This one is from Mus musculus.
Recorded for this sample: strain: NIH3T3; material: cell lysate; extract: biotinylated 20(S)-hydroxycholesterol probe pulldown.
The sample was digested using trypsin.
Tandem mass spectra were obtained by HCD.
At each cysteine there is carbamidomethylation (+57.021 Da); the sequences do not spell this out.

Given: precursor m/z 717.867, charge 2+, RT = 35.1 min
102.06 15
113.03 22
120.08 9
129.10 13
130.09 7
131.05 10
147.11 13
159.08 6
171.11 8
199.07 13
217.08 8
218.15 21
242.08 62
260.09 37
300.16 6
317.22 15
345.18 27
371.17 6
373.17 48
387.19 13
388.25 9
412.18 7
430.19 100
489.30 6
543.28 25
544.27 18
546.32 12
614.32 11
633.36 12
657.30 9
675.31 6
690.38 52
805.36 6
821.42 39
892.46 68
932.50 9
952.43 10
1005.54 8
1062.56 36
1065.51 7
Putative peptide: [Carbamyl]-SEIGIAMGSGTAVAK
Estimated confidence: 0.90
Modifications: carbamylation on the N-terminus | Calculated mass: 1433.7184 Da | Bond coverage: 14 of 14 | From protein: Sarcoplasmic/endoplasmic reticulum calcium ATPase 2 (Atp2a2, O55143) | Position in protein: 713-727 | Taxon: Mus musculus | Order not fixed by the main ion series: none
Labelled peaks: y1 147.11; y2 218.15; y3 317.22; y4 388.25; y5 489.30; y6 546.32; y7 633.36; y8 690.38; y9 821.42; y10 892.46; y11 1005.54; y12 1062.56; b1 131.05; b2 260.09; b3 373.17; b4 430.19; b5 543.28; b6 614.32; y1-H2O 129.10; y1-NH3 130.09; b2-H2O 242.08; b4-H2O 412.18; a3 345.18; internal GT 159.08; internal IG 171.11; internal EIG 300.16; Imm-E 102.06